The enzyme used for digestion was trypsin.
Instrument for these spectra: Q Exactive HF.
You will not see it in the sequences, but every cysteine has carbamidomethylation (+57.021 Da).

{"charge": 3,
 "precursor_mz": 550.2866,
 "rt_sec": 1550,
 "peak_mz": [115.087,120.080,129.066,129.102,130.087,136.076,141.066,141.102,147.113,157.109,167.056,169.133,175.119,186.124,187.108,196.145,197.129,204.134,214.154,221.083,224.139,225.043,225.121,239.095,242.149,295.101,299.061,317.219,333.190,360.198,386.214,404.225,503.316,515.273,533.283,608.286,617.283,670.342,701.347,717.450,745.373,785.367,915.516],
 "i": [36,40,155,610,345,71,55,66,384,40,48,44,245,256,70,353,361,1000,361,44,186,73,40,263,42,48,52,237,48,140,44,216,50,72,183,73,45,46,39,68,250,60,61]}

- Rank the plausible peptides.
  RAFGTHDM(ox)TLSVIGK
Probability correct: 99%
Next best: none close

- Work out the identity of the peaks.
  120.080 (Imm-F); 129.102 (y1-H2O); 130.087 (y1-NH3); 147.113 (y1); 186.124 (y2-H2O); 187.108 (y2-NH3); 204.134 (y2); 317.219 (y3); 503.316 (y5); 515.273 (b5-H2O); 533.283 (b5); 608.286 (b11-H2O++); 617.283 (b11++); 670.342 (b6); 717.450 (y7); 785.367 (b7); 915.516 (y9-CH4SO)

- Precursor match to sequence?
  The expected m/z is 550.2874, making the error -1.4 ppm.

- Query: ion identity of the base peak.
  m/z: 204.134 | Ion: y2 | Description: the last 2 residues (GK), charge 1+

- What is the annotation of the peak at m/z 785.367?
  The identity of the m/z 785.367 peak is b7: the first 7 residues (RAFGTHD), charge 1+.

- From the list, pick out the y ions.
  y1, y2, y3, y5 and y7.